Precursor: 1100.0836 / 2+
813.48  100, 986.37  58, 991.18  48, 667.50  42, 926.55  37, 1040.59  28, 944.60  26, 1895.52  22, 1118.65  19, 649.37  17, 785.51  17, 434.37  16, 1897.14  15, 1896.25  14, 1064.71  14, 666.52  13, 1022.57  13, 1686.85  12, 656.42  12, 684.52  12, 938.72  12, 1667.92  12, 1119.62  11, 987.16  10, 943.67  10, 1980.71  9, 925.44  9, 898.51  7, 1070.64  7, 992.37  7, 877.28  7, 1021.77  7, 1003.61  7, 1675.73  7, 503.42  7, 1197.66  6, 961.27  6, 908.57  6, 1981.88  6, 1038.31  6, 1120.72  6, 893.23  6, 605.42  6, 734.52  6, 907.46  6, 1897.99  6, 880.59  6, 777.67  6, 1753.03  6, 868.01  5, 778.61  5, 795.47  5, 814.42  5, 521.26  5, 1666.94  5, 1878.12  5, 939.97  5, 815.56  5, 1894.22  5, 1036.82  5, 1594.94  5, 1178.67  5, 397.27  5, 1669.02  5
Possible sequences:
1. [+42.0106]-ADSVVGK[+304.2054]DK[+304.2054]C[+57.0215]GEQR	strong
Modified residues: acetylation on the N-terminus, an iTRAQ 8-plex tag on K7, an iTRAQ 8-plex tag on K9 and carbamidomethylation on C10 | Calculated mass: 2198.1575 Da | Explained intensity: 19% | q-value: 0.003 | Order not shown by the fragments: A1-D2, S3-V4, V5-K7, C10-R14
Marked peaks: b4-H2O+ at 397.27, y5+ at 649.37, y10++ at 893.23, y12++ at 986.37, b7+ at 1003.61, y6-NH3+ at 1064.71, b8+ at 1118.65, b8+ isotope at 1119.62, y7-H2O+ at 1178.67, y9-H2O+ at 1667.92

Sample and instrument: Derived from Rattus rattus. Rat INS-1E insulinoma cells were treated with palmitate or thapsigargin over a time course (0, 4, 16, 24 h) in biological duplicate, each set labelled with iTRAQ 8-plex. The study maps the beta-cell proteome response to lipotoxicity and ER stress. Experimental condition: material: INS-1E insulinoma cells; strain: INS-1E. Peptides were generated by digestion with trypsin. Acquired on LTQ Orbitrap Velos with CID. Low-resolution MS/MS; allow 0.5 m/z on fragment masses.